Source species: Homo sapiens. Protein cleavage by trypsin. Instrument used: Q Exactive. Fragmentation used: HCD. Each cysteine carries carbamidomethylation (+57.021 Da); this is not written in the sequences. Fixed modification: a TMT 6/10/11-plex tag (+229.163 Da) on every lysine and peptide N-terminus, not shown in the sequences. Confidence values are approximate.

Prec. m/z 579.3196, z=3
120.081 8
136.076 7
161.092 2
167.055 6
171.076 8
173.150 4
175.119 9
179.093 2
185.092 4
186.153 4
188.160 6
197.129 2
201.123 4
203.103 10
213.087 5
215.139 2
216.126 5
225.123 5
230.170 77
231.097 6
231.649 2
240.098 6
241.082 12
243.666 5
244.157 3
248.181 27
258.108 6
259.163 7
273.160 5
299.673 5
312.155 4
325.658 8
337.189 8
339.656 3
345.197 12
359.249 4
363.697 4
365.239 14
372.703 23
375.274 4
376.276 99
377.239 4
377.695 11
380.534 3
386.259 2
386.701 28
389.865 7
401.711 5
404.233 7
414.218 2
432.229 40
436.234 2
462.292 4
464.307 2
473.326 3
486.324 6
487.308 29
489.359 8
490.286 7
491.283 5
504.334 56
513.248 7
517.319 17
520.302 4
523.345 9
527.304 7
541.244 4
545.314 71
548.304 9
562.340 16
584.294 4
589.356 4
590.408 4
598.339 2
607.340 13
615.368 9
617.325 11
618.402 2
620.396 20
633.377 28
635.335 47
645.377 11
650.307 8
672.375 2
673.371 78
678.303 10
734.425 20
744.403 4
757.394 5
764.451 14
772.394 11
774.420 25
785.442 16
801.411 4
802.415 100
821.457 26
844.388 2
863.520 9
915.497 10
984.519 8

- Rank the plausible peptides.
  DSLQELSTEQK
Estimated confidence: 0.99
Alternatives: none close

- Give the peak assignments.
  - 201.12: int SL
- 203.10: int TE-CO
- 213.09: int TE-H2O
- 230.17: whole tag
- 231.10: int TE
- 240.10: int QE-H2O
- 244.16: y2-NH3 2+
- 258.11: int QE
- 345.20: b1
- 359.25: y1-NH3
- 376.28: y1
- 404.23: a2
- 414.22: b2-H2O
- 432.23: b2
- 486.32: y2-H2O
- 487.31: y2-NH3
- 504.33: y2
- 517.32: a3
- 527.30: b3-H2O
- 545.31: b3
- 615.37: y3-H2O
- 633.38: y3
- 645.38: a4
- 673.37: b4
- 734.43: y4
- 774.42: a5
- 802.42: b5
- 821.46: y5
- 915.50: b6
- 984.52: b7-H2O

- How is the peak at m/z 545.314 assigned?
  The ion b3 gives the peak at m/z 545.314; it corresponds to the first 3 residues (DSL), charge 1+.

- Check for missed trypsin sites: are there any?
  It has none.

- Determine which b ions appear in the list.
  b1, b2, b3, b4, b5 and b6.